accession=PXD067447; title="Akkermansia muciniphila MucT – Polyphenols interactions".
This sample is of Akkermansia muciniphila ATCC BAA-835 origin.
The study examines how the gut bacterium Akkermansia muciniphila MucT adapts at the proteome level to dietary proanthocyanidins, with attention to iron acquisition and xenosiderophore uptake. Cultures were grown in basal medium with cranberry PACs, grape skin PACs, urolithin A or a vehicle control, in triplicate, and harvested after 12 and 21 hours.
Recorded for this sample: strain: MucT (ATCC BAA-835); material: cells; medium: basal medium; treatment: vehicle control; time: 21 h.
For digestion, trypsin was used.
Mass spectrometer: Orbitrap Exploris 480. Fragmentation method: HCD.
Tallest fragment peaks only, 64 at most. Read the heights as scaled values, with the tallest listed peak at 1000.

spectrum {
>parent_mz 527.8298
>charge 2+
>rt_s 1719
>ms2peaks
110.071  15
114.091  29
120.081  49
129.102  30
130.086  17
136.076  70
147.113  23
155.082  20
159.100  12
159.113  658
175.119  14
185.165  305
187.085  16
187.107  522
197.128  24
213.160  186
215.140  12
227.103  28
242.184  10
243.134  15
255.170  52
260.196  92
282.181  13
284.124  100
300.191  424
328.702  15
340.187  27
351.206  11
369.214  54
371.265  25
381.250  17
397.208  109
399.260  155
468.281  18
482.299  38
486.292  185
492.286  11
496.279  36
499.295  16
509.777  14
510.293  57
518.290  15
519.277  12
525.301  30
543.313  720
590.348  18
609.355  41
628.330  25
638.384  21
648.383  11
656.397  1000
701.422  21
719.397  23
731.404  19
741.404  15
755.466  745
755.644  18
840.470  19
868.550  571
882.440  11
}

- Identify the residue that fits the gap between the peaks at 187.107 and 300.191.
  Here the gap is 113.084, a match for leucine or isoleucine (L/I) with its residue mass of 113.084.

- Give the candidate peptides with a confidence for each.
  SVIVIGPELK
Est. probability: 0.99
Runners-up: none

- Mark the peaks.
  656.40: y6
755.47: y7
543.31: y5
159.11: a2
868.55: y8
187.11: b2
300.19: b3
185.17: int(VI-CO)
213.16: int(VI)
486.29: y4
399.26: b4
397.21: int(IGPE)
284.12: int(GPE)
260.20: y2
129.10: y1-H2O
525.30: y5-H2O
227.10: int(PE)
340.19: int(PEL)
371.27: a4
147.11: y1
638.38: y6-H2O
155.08: int(GP)
468.28: y4-H2O
381.25: b4-H2O
130.09: y1-NH3
328.70: y6^2+
243.13: int(EL)
282.18: b3-H2O
215.14: int(EL-CO)
242.18: y2-H2O